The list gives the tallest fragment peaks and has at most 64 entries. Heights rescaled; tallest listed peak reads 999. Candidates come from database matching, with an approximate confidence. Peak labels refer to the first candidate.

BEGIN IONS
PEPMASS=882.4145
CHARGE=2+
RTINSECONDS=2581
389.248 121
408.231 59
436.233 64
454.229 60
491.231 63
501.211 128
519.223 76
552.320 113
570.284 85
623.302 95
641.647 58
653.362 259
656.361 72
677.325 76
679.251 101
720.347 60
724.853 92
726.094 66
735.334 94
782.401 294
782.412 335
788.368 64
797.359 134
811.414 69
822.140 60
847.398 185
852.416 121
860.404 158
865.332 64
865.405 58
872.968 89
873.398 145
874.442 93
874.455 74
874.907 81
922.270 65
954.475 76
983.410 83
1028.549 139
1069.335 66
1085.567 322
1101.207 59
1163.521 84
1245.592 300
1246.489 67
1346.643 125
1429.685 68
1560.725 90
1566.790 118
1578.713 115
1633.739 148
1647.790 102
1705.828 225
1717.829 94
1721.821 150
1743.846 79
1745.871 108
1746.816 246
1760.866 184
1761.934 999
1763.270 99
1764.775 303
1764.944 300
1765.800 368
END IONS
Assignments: 389.248 is y3; 552.320 is y4; 653.362 is y5; 782.401 is y6; 1028.549 is y8; 1085.567 is y9; 1245.592 is y10; 623.302 is y10^2; 1346.643 is y11; 1578.713 is y13; 519.223 is b6; 679.251 is b7; 1429.685 is y12-18; 1560.725 is y13-18; 501.211 is b6-18; 865.332 is b9-18; 491.231 is a6; 873.398 is p-18^2
Possible sequences:
1. GAGMTTC(cam)GFVETYTIR, very strong, 99%
Mods: carbamidomethylation on C7
Elemental formula: C75H118N20O25S2
Monoisotopic mass: 1762.8018 Da
Error: +7.1 ppm
Share of listed intensity explained: 29%
Bond coverage: 9 of 15
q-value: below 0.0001
Order taken from the database: G1-G3, M4-T5, F9-V10, T14-R16

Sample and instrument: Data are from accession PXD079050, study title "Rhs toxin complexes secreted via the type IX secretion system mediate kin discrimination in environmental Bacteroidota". Material from Chryseobacterium nematophagum was analysed. Experimental condition: material: culture supernatant (secreted proteins); time: overnight culture; extract: TCA precipitation. The enzyme used for digestion was trypsin. Source instrument: timsTOF HT.